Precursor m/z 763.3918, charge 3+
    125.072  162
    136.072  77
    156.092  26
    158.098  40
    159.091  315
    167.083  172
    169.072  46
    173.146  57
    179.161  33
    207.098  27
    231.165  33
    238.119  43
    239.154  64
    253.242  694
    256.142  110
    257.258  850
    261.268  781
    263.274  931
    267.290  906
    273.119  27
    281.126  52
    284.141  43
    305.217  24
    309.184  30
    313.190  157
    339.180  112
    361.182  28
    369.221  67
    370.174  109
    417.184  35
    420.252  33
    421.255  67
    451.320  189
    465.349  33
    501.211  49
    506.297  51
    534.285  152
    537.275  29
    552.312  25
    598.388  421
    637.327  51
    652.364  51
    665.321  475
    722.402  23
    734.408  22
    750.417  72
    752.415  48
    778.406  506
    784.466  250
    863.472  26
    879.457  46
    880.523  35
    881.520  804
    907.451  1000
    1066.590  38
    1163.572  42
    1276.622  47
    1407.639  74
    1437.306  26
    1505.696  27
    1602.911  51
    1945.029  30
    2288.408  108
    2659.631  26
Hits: {"[+304.2071]-DNMLEPSANMPWFK[+304.2071]": "99%"}
Formula: C91[13C]14H160N20[15N]4O28S2; Mass error: -4.0 ppm; Explained intensity: 41%; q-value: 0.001; Observed mass: 2287.154 Da; Order not shown by the fragments: D1-N2, P6-N9
Assignments: 159.091 imm W | 273.119 internal-SAN | 305.217 tag ion | 370.174 internal-PSAN | 451.320 y1 | 501.211 internal-PSANM | 534.285 b2 | 598.388 y2 | 637.327 a3 | 665.321 b3 | 750.417 a4 | 778.406 b4 | 784.466 y3 | 879.457 a5 | 881.520 y4 | 907.451 b5 | 1276.622 b9

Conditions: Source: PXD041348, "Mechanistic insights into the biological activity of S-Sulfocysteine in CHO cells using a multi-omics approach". The analysed material came from Cricetulus griseus. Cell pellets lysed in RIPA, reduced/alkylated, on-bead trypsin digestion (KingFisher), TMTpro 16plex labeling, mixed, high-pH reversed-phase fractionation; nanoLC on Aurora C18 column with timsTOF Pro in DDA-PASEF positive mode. Sample details: run type: fraction series; strain: CHO-K1 GS; material: cells; extract: tryptic peptides, high pH reversed-phase fraction; fraction: fraction 4. Digestion: trypsin. Data acquired on timsTOF Pro.